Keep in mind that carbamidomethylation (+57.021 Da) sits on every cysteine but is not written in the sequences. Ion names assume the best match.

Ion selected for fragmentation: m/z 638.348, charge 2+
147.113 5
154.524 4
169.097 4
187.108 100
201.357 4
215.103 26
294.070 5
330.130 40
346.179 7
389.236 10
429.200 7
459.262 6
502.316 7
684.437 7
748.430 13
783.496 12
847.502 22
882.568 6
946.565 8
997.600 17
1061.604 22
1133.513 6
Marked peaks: 147.113 -> y1+ | 187.108 -> a2+ | 215.103 -> b2+ | 330.130 -> b3+ | 346.179 -> internal VVM[Oxidation] | 389.236 -> y3+ | 429.200 -> b4+ | 459.262 -> internal VM[Oxidation]VL | 748.430 -> y6+ | 783.496 -> y7-CH4SO+ | 847.502 -> y7+ | 882.568 -> y8-CH4SO+ | 946.565 -> y8+ | 997.600 -> y9-CH4SO+ | 1061.604 -> y9+
Potential peptides:
1) DVDVVM[Oxidation]VLLEK - secure, 99%
Modified residues: oxidation on M6; Calculated monoisotopic mass: 1274.6792 Da; Explained intensity: 89%; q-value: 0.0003; Protein match: ADP-ribosylation factor-related protein 1 (RvY_07382-1, A0A1D1V832); Location: 184-194; Protein's organism: Ramazzottius varieornatus; Measured neutral mass: 1274.681 Da; Residues the ladder does not order: D1-V2, M6-L8, L9-E10

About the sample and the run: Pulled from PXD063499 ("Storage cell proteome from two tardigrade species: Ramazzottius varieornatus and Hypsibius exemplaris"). Organisms in this study: Ramazzottius varieornatus and Hypsibius exemplaris. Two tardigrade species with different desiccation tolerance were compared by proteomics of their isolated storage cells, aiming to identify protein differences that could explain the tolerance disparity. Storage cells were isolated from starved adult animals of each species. Sample details: material: storage cells; treatment: starved 48 h. The proteins were cleaved with trypsin. Acquisition details: instrument Orbitrap Exploris 480, fragmentation HCD.